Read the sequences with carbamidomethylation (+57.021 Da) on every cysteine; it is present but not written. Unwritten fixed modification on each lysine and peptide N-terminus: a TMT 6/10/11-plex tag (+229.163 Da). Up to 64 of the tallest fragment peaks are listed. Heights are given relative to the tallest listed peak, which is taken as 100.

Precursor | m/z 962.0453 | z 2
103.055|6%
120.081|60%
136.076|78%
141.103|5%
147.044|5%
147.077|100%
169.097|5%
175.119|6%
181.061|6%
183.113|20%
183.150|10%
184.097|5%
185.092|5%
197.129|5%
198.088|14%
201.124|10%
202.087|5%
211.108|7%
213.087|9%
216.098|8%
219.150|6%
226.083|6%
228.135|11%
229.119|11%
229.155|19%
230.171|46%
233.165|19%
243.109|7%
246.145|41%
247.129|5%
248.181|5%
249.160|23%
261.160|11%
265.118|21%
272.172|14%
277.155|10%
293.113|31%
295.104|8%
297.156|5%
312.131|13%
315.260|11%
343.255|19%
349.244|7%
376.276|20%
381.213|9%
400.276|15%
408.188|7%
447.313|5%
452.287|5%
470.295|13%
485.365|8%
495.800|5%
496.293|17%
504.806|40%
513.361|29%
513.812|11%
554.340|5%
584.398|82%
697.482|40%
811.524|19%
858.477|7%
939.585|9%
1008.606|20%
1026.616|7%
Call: LGLALNQSVFLYEVQ
Probability: 99%
Modified residues: only the fixed ones
Calculated mass: 1922.0716 Da
Bonds covered: 10 of 14
Precursor neutral mass: 1922.076 Da
Specificity: one end was not made by the enzyme
Annotation: y_1+ = 147.077; y_2+ = 246.145; b_1+ = 343.255; b_2+ = 400.276; b_3+ = 513.361; b_4+ = 584.398; b_5+ = 697.482; b_6+ = 811.524; b_7+ = 939.585; b_8+ = 1026.616; y_2-H2O+ = 228.135; y_2-NH3+ = 229.119; b_8-H2O+ = 1008.606; a_1+ = 315.260; a_3+ = 485.365; int QS-H2O = 198.088; int QS = 216.098; int FL-CO = 233.165; int NQ = 243.109; int LY-CO = 249.160; int FL = 261.160; int YE-CO = 265.118; int LY = 277.155; int YE = 293.113; immonium F = 120.081; immonium Y = 136.076; cleaved tag = 230.171

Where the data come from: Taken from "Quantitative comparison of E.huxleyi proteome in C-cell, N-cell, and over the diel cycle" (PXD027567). The sample was obtained from Emiliania huxleyi. Digest: trypsin. Setup: Q Exactive HF, HCD.